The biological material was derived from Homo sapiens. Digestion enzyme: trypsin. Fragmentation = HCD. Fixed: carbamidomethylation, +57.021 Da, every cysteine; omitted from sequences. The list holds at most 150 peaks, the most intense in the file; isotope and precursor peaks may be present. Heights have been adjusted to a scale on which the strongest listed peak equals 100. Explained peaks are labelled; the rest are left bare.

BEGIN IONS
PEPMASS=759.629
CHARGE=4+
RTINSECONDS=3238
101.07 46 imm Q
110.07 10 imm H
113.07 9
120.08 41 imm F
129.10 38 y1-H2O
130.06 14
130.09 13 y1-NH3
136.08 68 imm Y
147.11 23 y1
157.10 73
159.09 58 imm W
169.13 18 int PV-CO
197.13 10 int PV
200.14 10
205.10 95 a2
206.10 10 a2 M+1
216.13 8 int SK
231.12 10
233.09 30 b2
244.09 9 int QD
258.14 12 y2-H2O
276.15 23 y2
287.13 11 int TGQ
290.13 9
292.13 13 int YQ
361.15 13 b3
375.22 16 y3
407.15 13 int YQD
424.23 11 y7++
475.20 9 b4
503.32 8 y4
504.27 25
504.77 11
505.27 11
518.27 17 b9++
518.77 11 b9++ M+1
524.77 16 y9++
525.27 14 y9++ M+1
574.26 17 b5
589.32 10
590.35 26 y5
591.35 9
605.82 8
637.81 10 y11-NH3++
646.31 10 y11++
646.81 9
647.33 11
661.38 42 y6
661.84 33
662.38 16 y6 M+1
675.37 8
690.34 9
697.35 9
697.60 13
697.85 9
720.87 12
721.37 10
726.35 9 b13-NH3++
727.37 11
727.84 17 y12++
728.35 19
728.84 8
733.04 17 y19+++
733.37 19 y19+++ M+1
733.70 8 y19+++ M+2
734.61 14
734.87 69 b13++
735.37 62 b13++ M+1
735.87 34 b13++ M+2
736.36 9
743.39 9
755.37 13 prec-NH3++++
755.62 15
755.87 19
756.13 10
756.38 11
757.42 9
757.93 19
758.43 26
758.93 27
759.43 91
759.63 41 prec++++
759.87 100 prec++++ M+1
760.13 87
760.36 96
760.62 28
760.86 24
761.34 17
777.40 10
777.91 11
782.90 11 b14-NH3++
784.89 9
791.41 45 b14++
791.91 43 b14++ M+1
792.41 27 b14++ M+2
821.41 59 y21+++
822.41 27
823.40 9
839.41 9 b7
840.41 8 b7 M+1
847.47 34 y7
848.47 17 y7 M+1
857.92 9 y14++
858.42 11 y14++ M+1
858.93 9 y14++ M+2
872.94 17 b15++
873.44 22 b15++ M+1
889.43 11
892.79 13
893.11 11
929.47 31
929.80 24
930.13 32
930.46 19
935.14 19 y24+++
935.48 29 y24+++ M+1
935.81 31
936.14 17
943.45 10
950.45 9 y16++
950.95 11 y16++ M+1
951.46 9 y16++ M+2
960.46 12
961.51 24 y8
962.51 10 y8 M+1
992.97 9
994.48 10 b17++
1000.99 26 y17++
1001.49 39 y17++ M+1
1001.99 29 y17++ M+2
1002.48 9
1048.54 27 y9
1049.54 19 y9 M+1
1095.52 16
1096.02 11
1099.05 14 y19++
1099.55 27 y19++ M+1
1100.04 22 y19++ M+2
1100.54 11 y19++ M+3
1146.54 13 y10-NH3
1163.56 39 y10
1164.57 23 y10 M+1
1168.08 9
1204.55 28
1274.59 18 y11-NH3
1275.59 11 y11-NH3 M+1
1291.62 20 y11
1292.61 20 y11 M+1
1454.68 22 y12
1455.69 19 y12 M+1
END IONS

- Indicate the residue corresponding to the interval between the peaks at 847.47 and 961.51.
  The interval measures 114.04 and matches asparagine (N), residue mass 114.04.

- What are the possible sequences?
  TMQNVKHPVTGQFLYQDSNWASKVEK
Estimated probability: 0.99

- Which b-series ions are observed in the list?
  b2, b3, b4, b5, b7, b9, b13, b14, b15 and b17.

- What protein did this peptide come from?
  Transferrin receptor protein 1 (TFRC, P02786), residues 509 to 534.